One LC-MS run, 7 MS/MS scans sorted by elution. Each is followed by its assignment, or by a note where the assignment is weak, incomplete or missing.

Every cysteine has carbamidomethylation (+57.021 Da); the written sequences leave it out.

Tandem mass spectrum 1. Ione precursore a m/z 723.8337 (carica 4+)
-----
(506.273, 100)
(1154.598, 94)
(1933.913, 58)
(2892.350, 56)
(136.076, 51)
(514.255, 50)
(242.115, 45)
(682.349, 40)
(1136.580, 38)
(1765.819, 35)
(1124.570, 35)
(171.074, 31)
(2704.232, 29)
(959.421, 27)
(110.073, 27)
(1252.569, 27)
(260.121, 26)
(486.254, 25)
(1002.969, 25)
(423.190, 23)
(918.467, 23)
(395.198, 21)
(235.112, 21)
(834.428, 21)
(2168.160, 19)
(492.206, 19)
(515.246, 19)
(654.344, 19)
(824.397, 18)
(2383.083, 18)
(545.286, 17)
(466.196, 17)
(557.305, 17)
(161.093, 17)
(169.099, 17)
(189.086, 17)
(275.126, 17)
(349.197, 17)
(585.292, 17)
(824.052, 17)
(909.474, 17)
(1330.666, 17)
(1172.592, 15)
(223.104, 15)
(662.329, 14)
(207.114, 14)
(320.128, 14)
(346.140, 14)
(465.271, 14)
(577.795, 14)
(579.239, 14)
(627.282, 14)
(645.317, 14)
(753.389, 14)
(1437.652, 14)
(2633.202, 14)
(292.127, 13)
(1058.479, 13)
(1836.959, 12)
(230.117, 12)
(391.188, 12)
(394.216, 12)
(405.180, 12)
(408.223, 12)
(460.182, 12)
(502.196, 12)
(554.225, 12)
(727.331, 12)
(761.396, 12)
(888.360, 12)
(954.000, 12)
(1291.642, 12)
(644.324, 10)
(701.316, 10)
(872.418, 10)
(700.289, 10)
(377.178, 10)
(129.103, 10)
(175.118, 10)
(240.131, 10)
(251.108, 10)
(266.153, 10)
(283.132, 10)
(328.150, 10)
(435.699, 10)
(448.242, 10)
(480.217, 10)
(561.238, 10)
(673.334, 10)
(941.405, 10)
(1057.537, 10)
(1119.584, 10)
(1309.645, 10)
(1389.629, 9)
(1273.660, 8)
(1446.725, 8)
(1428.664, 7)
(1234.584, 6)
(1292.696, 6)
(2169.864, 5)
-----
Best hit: TSAYSSYQAPAPAAHHPPAQVSS[Phospho]PSFR
ID confidence: tentative
Also possible: TSAYSSYQAPAPAAHHPPAQVS[Phospho]SPSFR - speculative
The site of the modification is ambiguous.
Labelled peaks for the leading candidate: 110.07 (imm(H)); 136.08 (imm(Y)); 161.09 (a(2)); 169.10 (internal AP); 171.07 (b(2)-H2O); 175.12 (y(1)); 189.09 (b(2)); 242.12 (b(3)-H2O); 260.12 (b(3)); 266.15 (internal PAP); 275.13 (internal HH); 292.13 (internal YQ); 405.18 (b(4)-H2O); 408.22 (internal PAPAA); 423.19 (b(4)); 466.20 (internal SSYQ); 492.21 (b(5)-H2O); 506.27 (y(4)); 514.26 (internal PAAHH); 545.29 (internal PAPAAH); 577.80 (y(11)-H3PO4(2+)); 579.24 (b(6)-H2O); 645.32 (y(18)(3+)); 662.33 (y(6)-H3PO4); 761.40 (y(7)-H3PO4); 824.05 (y(23)(3+)); 834.43 (y(16)-H3PO4(2+)); 888.36 (b(8)); 918.47 (y(18)-H3PO4(2+)); 941.41 (b(9)-H2O); 954.00 (y(19)-H3PO4(2+)); 959.42 (b(9)); 1002.97 (y(19)(2+)); 1057.54 (y(10)-H3PO4); 1058.48 (y(9)); 1154.60 (y(11)-H3PO4); 1234.58 (y(11)-H2O); 1252.57 (y(11)); 1291.64 (y(12)-H3PO4); 1389.63 (y(12)); 1765.82 (y(16)); 1933.91 (y(18)); 2383.08 (y(22)); 2633.20 (y(24)); 2704.23 (y(25))

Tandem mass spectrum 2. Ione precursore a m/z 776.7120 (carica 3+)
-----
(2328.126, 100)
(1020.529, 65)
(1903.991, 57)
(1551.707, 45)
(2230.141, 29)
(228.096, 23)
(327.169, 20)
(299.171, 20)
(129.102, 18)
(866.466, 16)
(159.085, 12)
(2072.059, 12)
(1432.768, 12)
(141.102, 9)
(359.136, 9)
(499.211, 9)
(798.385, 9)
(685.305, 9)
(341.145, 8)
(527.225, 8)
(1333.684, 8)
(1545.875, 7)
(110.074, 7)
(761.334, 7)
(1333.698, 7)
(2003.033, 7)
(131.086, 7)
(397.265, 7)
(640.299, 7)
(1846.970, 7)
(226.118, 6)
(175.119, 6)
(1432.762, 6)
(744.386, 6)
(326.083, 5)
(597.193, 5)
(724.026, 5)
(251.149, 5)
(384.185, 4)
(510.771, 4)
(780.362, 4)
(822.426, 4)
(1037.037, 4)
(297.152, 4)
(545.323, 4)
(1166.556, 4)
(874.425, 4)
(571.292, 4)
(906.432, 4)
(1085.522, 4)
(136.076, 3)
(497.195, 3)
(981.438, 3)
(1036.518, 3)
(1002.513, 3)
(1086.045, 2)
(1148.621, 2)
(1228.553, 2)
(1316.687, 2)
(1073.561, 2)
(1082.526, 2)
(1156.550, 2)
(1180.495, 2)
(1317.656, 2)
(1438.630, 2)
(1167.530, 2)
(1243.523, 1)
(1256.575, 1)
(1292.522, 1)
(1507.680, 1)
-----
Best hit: SAS[Phospho]VGDWIVNAKPTSNSHHLK
ID confidence: fair
Also possible: S[Phospho]ASVGDWIVNAKPTSNSHHLK - speculative
The site of the modification is ambiguous.
Labelled peaks for the leading candidate: 110.07 (imm(H)); 129.10 (y(1)-H2O); 228.10 (b(3)-H3PO4); 251.15 (internal HL); 327.17 (b(4)-H3PO4); 359.14 (internal GDW); 384.19 (b(5)-H3PO4); 499.21 (b(6)-H3PO4); 510.77 (y(9)(2+)); 597.19 (b(6)); 685.31 (b(7)-H3PO4); 724.03 (y(19)(3+)); 798.39 (b(8)-H3PO4); 822.43 (y(7)); 866.47 (y(15)(2+)); 906.43 (y(8)-NH3); 1002.51 (y(9)-H2O); 1020.53 (y(9)); 1036.52 (y(19)-H3PO4(2+)); 1082.53 (b(11)-H3PO4); 1085.52 (y(19)(2+)); 1148.62 (y(10)); 1180.50 (b(11)); 1316.69 (y(12)-NH3); 1333.70 (y(12)); 1432.77 (y(13)); 1545.88 (y(14)); 1846.97 (y(16)); 1903.99 (y(17)); 2003.03 (y(18)); 2072.06 (y(19)-H3PO4); 2328.13 (p)

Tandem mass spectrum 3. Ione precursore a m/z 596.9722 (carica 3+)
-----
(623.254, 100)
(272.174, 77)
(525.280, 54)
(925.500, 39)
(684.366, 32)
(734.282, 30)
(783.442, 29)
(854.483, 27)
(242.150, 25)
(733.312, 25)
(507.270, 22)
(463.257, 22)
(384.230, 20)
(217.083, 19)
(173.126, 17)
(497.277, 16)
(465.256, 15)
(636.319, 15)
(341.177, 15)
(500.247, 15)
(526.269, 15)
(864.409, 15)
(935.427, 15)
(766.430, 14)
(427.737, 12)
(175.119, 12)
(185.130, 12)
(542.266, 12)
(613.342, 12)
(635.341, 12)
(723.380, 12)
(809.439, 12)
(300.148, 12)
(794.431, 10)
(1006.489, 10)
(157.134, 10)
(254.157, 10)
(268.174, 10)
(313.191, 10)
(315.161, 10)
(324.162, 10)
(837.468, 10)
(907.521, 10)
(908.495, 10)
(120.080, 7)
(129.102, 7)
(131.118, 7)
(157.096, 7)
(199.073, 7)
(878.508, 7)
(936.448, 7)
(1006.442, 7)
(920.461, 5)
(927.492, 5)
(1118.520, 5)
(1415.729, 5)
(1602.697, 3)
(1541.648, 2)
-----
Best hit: LAASQAAAVAAIQPSS[Phospho]PR
ID confidence: good
Also possible: LAASQAAAVAAIQPS[Phospho]SPR - speculative
The site of the modification is ambiguous.
Molecular formula: C73H126N23O27P | Theoretical neutral mass: 1787.8931 Da | Mass error: +0.9 ppm
Labelled peaks for the leading candidate: 157.13 (a(2)); 175.12 (y(1)); 185.13 (b(2)); 242.15 (internal IQ); 272.17 (y(2)); 313.19 (internal AIQ); 384.23 (internal AAIQ); 525.28 (y(5)-H3PO4); 613.34 (b(7)); 623.25 (y(5)); 684.37 (b(8)); 733.31 (y(6)-H2O); 734.28 (y(6)-NH3); 766.43 (y(7)-H3PO4); 783.44 (b(9)); 837.47 (y(8)-H3PO4); 854.48 (b(10)); 864.41 (y(7)); 907.52 (b(11)-H2O); 908.50 (b(11)-NH3); 925.50 (b(11)); 935.43 (y(8)); 1006.49 (y(9))

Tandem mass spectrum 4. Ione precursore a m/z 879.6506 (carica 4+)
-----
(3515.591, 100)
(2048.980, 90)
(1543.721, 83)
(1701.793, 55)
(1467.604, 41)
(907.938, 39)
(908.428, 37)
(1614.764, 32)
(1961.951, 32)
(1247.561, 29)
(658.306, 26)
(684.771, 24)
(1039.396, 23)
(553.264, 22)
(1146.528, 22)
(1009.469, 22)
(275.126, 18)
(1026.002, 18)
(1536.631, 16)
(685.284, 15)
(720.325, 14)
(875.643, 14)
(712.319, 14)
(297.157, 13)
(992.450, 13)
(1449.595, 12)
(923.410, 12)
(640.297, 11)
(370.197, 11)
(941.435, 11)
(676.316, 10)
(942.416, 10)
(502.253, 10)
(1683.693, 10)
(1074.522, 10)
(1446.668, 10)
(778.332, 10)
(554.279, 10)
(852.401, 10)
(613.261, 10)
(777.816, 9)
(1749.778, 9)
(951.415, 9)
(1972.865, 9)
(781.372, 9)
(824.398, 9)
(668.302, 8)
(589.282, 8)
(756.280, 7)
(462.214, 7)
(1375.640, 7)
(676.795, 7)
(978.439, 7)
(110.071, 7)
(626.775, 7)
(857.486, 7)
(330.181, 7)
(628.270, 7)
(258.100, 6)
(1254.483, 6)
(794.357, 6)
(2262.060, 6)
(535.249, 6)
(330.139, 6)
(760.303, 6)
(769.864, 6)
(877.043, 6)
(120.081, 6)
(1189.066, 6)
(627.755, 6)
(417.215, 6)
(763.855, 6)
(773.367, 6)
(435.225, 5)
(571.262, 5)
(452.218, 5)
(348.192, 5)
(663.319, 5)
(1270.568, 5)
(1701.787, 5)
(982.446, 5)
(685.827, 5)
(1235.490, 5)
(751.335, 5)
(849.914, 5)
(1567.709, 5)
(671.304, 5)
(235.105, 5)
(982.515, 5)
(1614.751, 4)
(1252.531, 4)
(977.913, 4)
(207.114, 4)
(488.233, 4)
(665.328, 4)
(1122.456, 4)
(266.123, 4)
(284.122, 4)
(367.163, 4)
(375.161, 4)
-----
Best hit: HHLGGSS[Phospho]PGETNNVSFLSAPAQTHQGGVDTNYR
ID confidence: good
Also possible: HHLGGSSPGET[Phospho]NNVSFLSAPAQTHQGGVDTNYR - speculative
The site of the modification is ambiguous.
Molecular formula: C145H220N47O54P | Theoretical neutral mass: 3514.5651 Da | Mass error: +2.3 ppm
Labelled peaks for the leading candidate: 110.07 (imm(H)); 120.08 (imm(F)); 266.12 (internal HQ); 275.13 (b(2)); 284.12 (internal PGE); 297.16 (internal PAQ); 330.14 (internal TNN); 330.18 (internal SFL-H2O); 348.19 (internal SFL); 370.20 (b(3)-H2O); 435.23 (internal SFLS); 452.22 (y(3)); 502.25 (b(5)); 553.26 (y(4)); 589.28 (b(6)); 613.26 (internal PGETNN); 627.76 (b(12)(2+)); 658.31 (b(7)-H3PO4); 663.32 (internal PAQTHQ); 668.30 (y(5)); 684.77 (b(13)(2+)); 756.28 (b(7)); 763.86 (y(14)-NH3(2+)); 777.82 (b(15)(2+)); 824.40 (y(7)); 907.94 (y(17)(2+)); 941.44 (b(10)-H3PO4); 942.42 (b(18)-H2O(2+)); 951.42 (b(18)(2+)); 977.91 (b(19)-H2O(2+)); 992.45 (y(9)-NH3); 1009.47 (y(9)); 1039.40 (b(10)); 1074.52 (y(20)(2+)); 1122.46 (b(11)-H2O); 1146.53 (y(10)); 1247.56 (y(11)); 1254.48 (b(12)); 1270.57 (b(13)-H3PO4); 1375.64 (y(12)); 1446.67 (y(13)); 1449.60 (b(14)-H2O); 1467.60 (b(14)); 1536.63 (b(15)-H2O); 1543.72 (y(14)); 1614.76 (y(15)); 1683.69 (b(16)-H2O); 1701.79 (y(16)); 1961.95 (y(18)); 1972.87 (b(19)); 2048.98 (y(19)); 2262.06 (y(21)); 3515.59 (p)

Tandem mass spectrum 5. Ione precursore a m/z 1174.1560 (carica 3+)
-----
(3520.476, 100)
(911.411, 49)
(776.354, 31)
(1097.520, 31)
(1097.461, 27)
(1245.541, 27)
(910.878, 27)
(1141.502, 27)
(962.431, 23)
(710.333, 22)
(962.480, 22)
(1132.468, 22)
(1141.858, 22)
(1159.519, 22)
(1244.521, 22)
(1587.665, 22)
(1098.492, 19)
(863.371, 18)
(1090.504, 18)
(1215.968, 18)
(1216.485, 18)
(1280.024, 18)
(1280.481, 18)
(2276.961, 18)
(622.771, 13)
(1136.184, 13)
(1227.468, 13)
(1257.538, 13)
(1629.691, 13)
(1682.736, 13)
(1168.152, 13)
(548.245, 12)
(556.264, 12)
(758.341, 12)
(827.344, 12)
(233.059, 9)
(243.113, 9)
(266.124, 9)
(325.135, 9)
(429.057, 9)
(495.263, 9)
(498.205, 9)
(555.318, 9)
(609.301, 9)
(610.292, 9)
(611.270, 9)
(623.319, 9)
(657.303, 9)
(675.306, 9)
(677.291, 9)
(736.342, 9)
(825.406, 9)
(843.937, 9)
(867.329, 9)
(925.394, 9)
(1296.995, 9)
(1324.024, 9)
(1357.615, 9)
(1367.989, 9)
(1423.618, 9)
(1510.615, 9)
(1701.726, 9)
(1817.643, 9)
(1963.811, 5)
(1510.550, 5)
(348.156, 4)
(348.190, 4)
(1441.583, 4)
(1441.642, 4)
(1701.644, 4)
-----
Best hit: WVSSSGATSVQS[Phospho]PSSTASM[Oxidation]DNIM[Oxidation]GESNTGGFSNK
ID confidence: fair
Labelled peaks: 348.19 (y(3)); 495.26 (y(4)); 609.30 (y(6)); 622.77 (y(12)(2+)); 657.30 (b(7)-H2O); 675.31 (b(7)); 710.33 (y(7)); 736.34 (y(14)(2+)); 758.34 (b(8)-H2O); 776.35 (b(8)); 910.88 (y(17)(2+)); 911.41 (y(9)); 1090.50 (b(11)); 1132.47 (y(22)(2+)); 1141.50 (p-H3PO4(3+)); 1159.52 (b(12)-H3PO4); 1168.15 (p-H2O(3+)); 1215.97 (y(23)(2+)); 1244.52 (y(12)); 1257.54 (b(12)); 1280.02 (y(24)(2+)); 1357.62 (y(13)); 1441.58 (b(14)); 1510.62 (b(15)-H2O); 1629.69 (b(16)); 1682.74 (b(17)-H2O); 2276.96 (b(22)); 3520.48 (p)

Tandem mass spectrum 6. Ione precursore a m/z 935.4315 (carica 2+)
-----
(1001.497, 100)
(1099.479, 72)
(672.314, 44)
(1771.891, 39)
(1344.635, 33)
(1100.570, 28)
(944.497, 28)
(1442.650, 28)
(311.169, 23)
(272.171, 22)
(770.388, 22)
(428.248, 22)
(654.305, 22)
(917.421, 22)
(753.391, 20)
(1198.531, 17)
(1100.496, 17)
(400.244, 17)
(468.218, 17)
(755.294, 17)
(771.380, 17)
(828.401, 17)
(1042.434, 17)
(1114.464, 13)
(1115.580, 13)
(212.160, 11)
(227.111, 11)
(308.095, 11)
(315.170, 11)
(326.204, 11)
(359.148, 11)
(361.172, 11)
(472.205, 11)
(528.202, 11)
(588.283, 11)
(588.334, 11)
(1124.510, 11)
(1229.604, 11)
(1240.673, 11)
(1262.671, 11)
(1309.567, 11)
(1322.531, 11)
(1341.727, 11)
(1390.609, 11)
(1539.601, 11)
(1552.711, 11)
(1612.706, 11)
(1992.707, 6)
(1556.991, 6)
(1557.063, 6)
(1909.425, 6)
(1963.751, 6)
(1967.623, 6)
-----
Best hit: VSAGIDEVGSSIS[Phospho]GVAGER
ID confidence: good
Also possible: VSAGIDEVGSS[Phospho]ISGVAGER - speculative
The site of the modification is ambiguous.
Molecular formula: C73H125N22O33P | Theoretical neutral mass: 1868.8517 Da | Mass error: -1.7 ppm
Labelled peaks for the leading candidate: 315.17 (b(4)); 428.25 (b(5)); 654.31 (b(7)-H2O); 672.31 (b(7)); 753.39 (b(8)-H2O); 755.29 (y(7)); 771.38 (b(8)); 828.40 (b(9)); 1001.50 (y(11)-H3PO4); 1042.43 (y(10)); 1099.48 (y(11)); 1100.57 (y(12)-H3PO4); 1198.53 (y(12)); 1229.60 (y(13)-H3PO4); 1309.57 (y(13)-H2O); 1344.64 (y(14)-H3PO4); 1612.71 (y(16))

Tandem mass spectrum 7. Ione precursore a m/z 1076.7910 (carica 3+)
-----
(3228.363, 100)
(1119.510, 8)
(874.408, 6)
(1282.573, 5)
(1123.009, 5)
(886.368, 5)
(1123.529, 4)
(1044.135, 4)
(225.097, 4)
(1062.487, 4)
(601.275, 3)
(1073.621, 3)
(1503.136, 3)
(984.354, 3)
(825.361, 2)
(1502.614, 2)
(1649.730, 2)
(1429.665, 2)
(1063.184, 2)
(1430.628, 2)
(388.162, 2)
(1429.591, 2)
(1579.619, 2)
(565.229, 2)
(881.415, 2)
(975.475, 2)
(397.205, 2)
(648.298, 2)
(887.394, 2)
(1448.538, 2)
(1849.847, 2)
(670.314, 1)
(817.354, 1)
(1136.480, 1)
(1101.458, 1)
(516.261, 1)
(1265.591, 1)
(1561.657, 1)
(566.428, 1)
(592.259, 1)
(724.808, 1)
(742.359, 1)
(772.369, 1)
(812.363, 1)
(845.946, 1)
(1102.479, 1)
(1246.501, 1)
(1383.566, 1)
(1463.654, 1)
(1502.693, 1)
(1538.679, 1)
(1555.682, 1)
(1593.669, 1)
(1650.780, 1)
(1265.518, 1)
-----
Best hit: SHYGGVSES[Phospho]PPSNSIGYFYGSTPENHSYK
ID confidence: good
Molecular formula: C140H195N36O51P | Theoretical neutral mass: 3227.3510 Da | Mass error: +0.1 ppm
Labelled peaks: 225.10 (b(2)); 388.16 (b(3)); 397.21 (y(3)); 516.26 (y(4)-H2O); 601.28 (b(6)); 648.30 (y(5)); 817.35 (b(8)); 825.36 (y(14)(2+)); 874.41 (y(7)); 886.37 (b(9)-H3PO4); 984.35 (b(9)); 1044.14 (p-H3PO4(3+)); 1062.49 (y(9)); 1102.48 (y(10)-NH3); 1119.51 (y(10)); 1123.01 (y(20)(2+)); 1282.57 (y(11)); 1383.57 (y(25)-H2O(2+)); 1429.67 (y(12)); 1448.54 (b(14)-H2O); 1502.61 (y(27)(2+)); 1538.68 (b(16)-H3PO4); 1561.66 (b(15)-H2O); 1579.62 (b(15)); 1649.73 (y(14)); 1849.85 (y(16)); 3228.36 (p)

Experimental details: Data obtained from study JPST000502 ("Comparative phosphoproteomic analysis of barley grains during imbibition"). Conditions of this sample: organism: Hordeum vulgare; strain: Golden Promise; material: embryo; extract: phosphopeptide enrichment (HAMMOC, titania). Digested with trypsin. For these measurements the instrument was TripleTOF 5600.